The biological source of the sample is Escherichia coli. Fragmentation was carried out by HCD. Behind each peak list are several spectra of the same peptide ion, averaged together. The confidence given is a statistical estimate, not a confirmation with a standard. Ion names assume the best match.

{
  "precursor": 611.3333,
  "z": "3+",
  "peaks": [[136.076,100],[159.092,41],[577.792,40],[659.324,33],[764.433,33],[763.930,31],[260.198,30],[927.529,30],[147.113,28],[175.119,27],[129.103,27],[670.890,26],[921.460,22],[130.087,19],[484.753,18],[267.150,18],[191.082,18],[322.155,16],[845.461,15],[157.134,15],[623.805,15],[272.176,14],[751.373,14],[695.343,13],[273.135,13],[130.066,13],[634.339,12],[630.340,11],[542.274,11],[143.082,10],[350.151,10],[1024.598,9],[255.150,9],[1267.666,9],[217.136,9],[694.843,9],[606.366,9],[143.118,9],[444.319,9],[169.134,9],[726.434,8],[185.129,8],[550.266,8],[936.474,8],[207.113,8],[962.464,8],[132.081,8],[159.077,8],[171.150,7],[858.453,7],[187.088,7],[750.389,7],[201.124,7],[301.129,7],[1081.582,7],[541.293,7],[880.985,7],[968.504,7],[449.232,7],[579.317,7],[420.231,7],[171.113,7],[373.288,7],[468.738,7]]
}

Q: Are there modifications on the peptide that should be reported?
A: No, there is none to report.

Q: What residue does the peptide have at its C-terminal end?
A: Lysine, K.

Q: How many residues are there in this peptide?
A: 15 residues in total.

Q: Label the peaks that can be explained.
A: y1 +K at 147.113, y2 +L at 260.198, y4 +AI at 444.319, y10++ at 606.366, y11++ +E at 670.890, y12++ +W at 763.930, y13++ +Y at 845.461, y14++ +A at 880.985, b2 +AA at 143.082, b11++ at 694.843, y1-H2O at 129.103, y1-NH3 at 130.087, imm. Y at 136.076, imm. W at 159.092, b11++ 13C at 695.343, y12++ 13C at 764.433

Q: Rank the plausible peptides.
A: AAYWELVRDHFAILK 99%

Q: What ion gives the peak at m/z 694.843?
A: mz=694.843; ion=b11++; description=the first 11 residues (AAYWELVRDHF), charge 2+